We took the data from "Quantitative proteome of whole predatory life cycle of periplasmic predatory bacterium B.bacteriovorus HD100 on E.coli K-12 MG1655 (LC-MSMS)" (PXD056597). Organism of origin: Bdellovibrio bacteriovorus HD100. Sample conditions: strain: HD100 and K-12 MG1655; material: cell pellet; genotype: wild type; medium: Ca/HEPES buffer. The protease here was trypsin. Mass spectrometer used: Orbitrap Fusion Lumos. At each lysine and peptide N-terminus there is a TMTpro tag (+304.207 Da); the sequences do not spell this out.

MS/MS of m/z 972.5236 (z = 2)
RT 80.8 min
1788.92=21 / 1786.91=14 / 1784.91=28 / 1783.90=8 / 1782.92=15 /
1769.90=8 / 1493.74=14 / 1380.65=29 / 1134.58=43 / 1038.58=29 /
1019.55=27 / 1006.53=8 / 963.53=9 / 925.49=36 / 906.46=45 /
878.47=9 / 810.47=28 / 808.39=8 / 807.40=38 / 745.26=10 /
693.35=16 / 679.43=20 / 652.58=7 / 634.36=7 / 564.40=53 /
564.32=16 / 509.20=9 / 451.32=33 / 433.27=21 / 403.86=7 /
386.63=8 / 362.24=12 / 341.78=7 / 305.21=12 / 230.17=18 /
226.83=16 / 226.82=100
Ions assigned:
m/z 451.32: y1 +K
m/z 564.40: y2 +L
m/z 679.43: y3 +D
m/z 810.47: y4 +M
m/z 925.49: y5 +D
m/z 1038.58: y6 +I
m/z 362.24: b1 +G
m/z 433.27: b2 +A
m/z 564.32: b3 +M
m/z 693.35: b4 +E
m/z 807.40: b5 +N
m/z 906.46: b6 +V
m/z 1019.55: b7 +I
m/z 1134.58: b8 +D
m/z 1380.65: b10 +MD
m/z 1493.74: b11 +L
m/z 878.47: a6
m/z 963.53: p-H2O 2+
m/z 305.21: intact tag
Possible peptides: {"GAMENVIDMDLK": "firm"}
Theoretical neutral mass: 1943.0353 Da | Mass error: -1.4 ppm | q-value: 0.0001 | From protein: Tail-specific protease (prc, Q6MP94) | Species: Bdellovibrio bacteriovorus